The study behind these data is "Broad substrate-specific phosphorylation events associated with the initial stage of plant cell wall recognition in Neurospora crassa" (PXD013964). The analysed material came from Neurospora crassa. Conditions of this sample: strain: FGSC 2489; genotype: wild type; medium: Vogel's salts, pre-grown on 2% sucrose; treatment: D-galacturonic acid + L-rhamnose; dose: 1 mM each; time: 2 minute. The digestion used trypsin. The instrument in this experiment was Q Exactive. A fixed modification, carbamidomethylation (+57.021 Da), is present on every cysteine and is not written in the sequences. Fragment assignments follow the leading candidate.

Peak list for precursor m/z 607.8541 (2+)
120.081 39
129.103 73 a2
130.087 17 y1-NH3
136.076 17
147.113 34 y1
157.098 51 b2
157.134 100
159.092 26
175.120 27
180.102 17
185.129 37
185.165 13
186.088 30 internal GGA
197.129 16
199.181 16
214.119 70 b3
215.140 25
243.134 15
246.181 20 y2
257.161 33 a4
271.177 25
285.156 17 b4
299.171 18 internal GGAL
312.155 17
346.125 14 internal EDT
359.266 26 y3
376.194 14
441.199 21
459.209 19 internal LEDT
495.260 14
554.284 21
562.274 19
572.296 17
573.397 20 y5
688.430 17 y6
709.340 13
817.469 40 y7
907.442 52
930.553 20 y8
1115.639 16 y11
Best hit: VGGALEDTILVK
Conf.: almost certain
PTMs: none; Chemical formula: C54H95N13O18; Monoisotopic mass: 1213.6918 Da; Bonds covered: 10 of 11; Observed mass: 1213.694 Da; Stretches of unproven order: T8-I9